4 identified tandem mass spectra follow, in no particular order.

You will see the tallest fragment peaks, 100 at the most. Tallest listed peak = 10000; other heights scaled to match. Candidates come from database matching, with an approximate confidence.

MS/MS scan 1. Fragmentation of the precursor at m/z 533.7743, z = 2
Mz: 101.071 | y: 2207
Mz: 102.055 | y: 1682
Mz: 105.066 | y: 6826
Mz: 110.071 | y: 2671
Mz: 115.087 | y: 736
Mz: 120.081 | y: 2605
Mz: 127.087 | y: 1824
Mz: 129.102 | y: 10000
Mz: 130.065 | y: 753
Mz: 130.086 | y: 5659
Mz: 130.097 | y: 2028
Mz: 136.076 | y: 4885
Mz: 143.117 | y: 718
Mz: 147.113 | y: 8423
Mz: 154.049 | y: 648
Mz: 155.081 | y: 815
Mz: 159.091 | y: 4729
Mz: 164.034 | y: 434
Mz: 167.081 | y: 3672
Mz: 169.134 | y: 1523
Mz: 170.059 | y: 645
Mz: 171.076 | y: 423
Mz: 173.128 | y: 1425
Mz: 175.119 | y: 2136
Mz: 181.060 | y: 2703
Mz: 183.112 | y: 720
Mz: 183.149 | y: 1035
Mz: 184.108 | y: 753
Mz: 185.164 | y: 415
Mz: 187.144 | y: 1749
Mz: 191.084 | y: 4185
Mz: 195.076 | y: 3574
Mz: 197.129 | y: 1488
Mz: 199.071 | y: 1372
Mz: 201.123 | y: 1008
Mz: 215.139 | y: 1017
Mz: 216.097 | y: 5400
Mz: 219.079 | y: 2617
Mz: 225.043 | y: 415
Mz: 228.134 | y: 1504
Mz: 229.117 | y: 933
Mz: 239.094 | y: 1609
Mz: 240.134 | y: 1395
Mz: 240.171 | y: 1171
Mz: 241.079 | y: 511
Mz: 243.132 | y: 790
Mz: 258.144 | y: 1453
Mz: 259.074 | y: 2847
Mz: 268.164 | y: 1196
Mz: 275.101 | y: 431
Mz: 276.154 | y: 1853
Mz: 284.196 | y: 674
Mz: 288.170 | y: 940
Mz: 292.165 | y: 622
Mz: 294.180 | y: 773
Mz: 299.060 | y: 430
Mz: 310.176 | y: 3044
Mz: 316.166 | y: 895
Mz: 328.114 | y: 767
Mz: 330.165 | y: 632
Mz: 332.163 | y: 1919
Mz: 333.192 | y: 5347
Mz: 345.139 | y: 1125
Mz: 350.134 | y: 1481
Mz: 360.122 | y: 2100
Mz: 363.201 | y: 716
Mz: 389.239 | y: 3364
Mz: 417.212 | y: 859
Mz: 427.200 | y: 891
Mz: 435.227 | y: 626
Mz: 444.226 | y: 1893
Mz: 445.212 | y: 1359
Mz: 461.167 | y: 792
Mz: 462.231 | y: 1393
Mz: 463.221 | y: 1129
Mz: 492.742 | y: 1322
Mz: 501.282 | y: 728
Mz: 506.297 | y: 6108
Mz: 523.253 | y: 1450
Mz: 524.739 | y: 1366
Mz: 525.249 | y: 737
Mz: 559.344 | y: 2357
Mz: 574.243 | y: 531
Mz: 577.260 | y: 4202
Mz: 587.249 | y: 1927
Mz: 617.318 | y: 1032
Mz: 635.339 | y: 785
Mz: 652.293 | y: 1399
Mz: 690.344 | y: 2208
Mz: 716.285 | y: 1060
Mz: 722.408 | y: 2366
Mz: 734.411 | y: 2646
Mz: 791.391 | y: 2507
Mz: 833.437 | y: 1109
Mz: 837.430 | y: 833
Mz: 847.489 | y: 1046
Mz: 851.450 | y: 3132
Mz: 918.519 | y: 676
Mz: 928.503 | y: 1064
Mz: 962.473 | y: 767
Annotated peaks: 147.11 is y1 +K, 276.15 is y2 +E, 389.24 is y3 +L, 559.34 is y5 +GI, 722.41 is y6 +Y, 851.45 is y7 +E, 216.10 is b2 +SQ, 345.14 is b3 +E, 791.39 is b7, 129.10 is y1-H2O, 130.09 is y1-NH3, 258.14 is y2-H2O, 833.44 is y7-H2O, 962.47 is y8-NH3, 199.07 is b2-NH3, 328.11 is b3-NH3, 284.20 is int(GIL), 350.13 is int(EYG), 463.22 is int(EYGI), 101.07 is imm(Q), 102.06 is imm(E), 136.08 is imm(Y)
Rank 1: SQEYGILEK, confident
Mods: none
Cleavages seen: 6 of 8

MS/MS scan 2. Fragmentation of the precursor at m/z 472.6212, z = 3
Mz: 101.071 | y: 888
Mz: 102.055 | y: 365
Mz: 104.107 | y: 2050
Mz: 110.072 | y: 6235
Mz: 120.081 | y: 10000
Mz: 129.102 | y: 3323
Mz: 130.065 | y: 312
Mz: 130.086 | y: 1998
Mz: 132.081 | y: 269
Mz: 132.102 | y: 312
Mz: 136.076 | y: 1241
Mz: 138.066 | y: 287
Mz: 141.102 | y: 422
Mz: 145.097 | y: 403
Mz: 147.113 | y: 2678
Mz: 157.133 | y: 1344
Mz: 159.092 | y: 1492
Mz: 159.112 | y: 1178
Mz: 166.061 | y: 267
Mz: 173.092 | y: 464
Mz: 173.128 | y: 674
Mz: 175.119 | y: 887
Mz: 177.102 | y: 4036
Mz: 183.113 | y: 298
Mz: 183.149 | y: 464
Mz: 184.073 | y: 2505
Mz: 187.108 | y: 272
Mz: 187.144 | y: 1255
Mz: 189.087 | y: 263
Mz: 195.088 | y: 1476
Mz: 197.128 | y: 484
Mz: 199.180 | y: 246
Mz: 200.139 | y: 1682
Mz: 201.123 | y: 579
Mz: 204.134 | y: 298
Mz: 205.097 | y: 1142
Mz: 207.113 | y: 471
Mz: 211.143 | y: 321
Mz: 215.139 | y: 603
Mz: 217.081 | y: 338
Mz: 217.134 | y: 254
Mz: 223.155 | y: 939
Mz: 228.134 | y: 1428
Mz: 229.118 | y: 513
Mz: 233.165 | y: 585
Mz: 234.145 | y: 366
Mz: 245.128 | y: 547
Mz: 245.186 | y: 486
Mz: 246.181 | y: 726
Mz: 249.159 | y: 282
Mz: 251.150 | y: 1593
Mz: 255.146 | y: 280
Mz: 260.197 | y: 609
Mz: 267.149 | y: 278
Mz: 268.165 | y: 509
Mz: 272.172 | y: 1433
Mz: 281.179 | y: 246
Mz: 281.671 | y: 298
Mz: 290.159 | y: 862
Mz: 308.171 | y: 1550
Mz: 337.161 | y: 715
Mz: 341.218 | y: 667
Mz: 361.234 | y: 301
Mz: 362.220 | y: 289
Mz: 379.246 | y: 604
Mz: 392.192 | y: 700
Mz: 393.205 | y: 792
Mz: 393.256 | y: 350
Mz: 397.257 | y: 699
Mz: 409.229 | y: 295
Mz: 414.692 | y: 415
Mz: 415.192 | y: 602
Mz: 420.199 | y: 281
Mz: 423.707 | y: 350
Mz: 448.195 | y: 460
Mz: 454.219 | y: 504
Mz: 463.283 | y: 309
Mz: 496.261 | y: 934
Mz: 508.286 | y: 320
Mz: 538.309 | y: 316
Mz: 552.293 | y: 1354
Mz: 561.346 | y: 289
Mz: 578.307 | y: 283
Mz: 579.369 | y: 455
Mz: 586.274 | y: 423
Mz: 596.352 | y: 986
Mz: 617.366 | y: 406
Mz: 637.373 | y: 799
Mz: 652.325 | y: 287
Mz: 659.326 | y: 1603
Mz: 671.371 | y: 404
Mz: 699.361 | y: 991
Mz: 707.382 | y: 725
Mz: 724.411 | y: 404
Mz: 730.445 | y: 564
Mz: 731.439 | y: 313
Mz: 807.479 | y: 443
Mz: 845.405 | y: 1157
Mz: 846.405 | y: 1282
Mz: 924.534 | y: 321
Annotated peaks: 147.11 is y1 +K, 260.20 is y2 +I, 397.26 is y3 +H, 596.35 is y5 +AQ, 724.41 is y6 +Q, 924.53 is y8 +SI, 379.25 is b3 +KLH, 129.10 is y1-H2O, 130.09 is y1-NH3, 508.29 is y4-NH3, 707.38 is y6-NH3, 361.23 is b3-H2O, 362.22 is b3-NH3, 561.35 is b5-H2O, 281.18 is b5-H2O++, 281.67 is b5-NH3++, 101.07 is imm(Q), 110.07 is imm(H)
Rank 1: KLHISIQAQHIK, confident
Mods: none
Cleavages seen: 7 of 11

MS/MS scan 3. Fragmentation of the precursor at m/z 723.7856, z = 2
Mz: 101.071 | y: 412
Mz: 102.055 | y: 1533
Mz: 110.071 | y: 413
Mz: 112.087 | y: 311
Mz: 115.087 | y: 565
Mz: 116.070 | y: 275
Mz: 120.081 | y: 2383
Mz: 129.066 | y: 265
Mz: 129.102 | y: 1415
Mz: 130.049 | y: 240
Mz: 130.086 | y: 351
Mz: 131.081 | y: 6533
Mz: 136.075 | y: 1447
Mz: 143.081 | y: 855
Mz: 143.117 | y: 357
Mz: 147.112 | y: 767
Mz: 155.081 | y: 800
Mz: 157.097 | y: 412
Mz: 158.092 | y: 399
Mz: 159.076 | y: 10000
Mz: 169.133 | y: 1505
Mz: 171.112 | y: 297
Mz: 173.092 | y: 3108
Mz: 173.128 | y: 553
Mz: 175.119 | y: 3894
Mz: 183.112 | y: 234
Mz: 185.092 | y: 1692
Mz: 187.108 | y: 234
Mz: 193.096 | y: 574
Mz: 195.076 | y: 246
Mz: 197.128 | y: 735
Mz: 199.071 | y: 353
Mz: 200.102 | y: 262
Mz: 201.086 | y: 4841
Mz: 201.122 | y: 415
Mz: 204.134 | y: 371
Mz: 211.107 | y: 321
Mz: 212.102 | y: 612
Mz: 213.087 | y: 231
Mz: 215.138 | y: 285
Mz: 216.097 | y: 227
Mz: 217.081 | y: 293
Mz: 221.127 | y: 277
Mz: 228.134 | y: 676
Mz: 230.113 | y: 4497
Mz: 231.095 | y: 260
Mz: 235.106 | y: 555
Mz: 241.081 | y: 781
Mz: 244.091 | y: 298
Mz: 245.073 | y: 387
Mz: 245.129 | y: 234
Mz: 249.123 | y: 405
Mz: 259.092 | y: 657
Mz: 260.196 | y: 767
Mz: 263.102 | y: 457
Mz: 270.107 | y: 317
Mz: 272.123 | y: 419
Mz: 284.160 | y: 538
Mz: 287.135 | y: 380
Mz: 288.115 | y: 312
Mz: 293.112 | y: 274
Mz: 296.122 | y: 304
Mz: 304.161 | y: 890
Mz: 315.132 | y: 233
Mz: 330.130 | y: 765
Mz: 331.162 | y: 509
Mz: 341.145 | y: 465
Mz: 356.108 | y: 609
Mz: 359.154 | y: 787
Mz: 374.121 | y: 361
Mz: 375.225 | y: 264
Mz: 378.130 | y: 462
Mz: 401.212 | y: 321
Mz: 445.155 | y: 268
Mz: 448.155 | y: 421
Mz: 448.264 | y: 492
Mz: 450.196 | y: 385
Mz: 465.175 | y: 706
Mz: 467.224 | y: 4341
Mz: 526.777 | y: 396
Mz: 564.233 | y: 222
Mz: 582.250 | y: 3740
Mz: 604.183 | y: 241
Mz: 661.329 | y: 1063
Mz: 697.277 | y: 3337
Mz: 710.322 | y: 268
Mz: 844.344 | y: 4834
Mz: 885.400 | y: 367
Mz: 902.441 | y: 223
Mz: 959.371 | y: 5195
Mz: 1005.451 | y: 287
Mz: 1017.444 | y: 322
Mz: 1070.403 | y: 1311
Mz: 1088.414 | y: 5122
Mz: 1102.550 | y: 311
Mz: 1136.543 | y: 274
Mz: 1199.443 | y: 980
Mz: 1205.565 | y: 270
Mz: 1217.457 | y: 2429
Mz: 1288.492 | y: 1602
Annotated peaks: 175.12 is y1 +R, 304.16 is y2 +E, 467.22 is y3 +Y, 582.25 is y4 +D, 697.28 is y5 +D, 844.34 is y6 +F, 959.37 is y7 +D, 1088.41 is y8 +E, 1217.46 is y9 +E, 1288.49 is y10 +A, 159.08 is b2 +SA, 230.11 is b3 +A, 359.15 is b4 +E, 158.09 is y1-NH3, 287.14 is y2-NH3, 450.20 is y3-NH3, 1070.40 is y8-H2O, 1199.44 is y9-H2O, 212.10 is b3-H2O, 341.15 is b4-H2O, 131.08 is a2, 331.16 is a4, 115.09 is int(AA-CO), 143.08 is int(AA), 173.09 is int(AE-CO), 201.09 is int(AE), 231.10 is int(EE-CO), 235.11 is int(DF-CO), 241.08 is int(EE-H2O), 259.09 is int(EE), 263.10 is int(DF), 272.12 is int(AAE), 293.11 is int(YE), 330.13 is int(AEE), 356.11 is int(EED-H2O), 374.12 is int(EED), 378.13 is int(DFD), 445.16 is int(AEED), 102.06 is imm(E), 112.09 is imm(R-NH3), 120.08 is imm(F), 136.08 is imm(Y)
Rank 1: SAAEEDFDDYER, confident
Mods: none
Cleavages seen: 10 of 11

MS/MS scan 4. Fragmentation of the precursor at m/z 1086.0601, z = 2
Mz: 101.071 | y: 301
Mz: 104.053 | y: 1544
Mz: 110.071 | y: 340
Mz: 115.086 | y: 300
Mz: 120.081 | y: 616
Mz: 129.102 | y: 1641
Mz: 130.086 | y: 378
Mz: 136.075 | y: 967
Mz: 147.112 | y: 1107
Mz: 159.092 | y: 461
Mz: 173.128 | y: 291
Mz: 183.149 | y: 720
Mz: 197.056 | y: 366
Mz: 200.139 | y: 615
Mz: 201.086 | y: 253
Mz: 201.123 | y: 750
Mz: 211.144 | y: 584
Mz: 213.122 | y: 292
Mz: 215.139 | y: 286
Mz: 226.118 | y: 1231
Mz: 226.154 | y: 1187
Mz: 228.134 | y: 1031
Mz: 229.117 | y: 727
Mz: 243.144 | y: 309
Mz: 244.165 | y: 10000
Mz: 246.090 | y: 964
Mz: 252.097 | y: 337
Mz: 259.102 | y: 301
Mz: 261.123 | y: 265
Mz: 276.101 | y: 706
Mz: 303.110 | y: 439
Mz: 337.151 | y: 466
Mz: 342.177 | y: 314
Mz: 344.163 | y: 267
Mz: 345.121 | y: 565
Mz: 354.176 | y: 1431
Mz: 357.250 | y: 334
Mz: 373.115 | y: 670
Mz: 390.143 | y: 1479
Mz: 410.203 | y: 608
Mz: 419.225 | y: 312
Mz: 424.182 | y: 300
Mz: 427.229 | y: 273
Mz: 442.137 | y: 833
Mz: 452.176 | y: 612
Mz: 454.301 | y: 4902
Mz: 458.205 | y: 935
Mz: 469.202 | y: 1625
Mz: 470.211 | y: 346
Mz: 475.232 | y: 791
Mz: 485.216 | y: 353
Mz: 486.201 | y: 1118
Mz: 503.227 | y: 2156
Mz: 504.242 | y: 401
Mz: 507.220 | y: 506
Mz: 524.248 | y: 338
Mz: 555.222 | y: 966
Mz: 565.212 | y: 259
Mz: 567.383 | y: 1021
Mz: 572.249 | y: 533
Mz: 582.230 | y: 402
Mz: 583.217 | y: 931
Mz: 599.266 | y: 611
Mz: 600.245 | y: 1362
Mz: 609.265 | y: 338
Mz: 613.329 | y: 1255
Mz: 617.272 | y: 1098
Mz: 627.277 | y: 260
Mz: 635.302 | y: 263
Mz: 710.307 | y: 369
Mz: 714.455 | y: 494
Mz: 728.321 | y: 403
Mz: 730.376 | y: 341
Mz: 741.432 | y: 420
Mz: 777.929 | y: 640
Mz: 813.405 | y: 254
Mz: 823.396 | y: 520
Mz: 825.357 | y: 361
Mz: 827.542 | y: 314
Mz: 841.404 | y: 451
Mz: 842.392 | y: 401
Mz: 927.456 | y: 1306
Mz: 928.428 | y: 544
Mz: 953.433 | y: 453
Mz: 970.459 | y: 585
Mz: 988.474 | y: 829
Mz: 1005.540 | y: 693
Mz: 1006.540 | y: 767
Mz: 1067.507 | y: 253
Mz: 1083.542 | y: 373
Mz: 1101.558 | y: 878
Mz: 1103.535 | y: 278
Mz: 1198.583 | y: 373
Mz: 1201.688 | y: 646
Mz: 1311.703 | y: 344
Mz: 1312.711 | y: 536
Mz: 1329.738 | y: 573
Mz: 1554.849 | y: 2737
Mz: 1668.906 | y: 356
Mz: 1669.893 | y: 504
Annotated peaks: 147.11 is y1 +K, 244.17 is y2 +P, 357.25 is y3 +I, 454.30 is y4 +P, 567.38 is y5 +I, 714.46 is y6 +F, 827.54 is y7 +L, 1201.69 is y11, 1329.74 is y12 +Q, 1554.85 is y14 +PQ, 777.93 is y14++, 1668.91 is y15 +N, 276.10 is b3 +SGM, 390.14 is b4 +N, 503.23 is b5 +L, 617.27 is b6 +N, 842.39 is b8 +PQ, 129.10 is y1-H2O, 130.09 is y1-NH3, 226.15 is y2-H2O, 1312.71 is y12-NH3, 373.12 is b4-NH3, 485.22 is b5-H2O, 486.20 is b5-NH3, 599.27 is b6-H2O, 600.25 is b6-NH3, 825.36 is b8-NH3, 475.23 is a5, 183.15 is int(IP-CO), 200.14 is int(NL-CO), 211.14 is int(IP), 215.14 is int(TL), 226.12 is int(PQ), 228.13 is int(NL), 246.09 is int(MN), 303.11 is int(GMN), 342.18 is int(NLN), 354.18 is int(PQQ), 469.20 is int(PQQD), 627.28 is int(PQQDGT), 101.07 is imm(Q), 104.05 is imm(M), 120.08 is imm(F)
Rank 1: SGMNLNPQQDGTTLFIPIPK, confident
Mods: none
Cleavages seen: 13 of 19

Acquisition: Organism: Drosophila melanogaster. Proteins were cut into peptides with trypsin. Acquired on Q Exactive with HCD.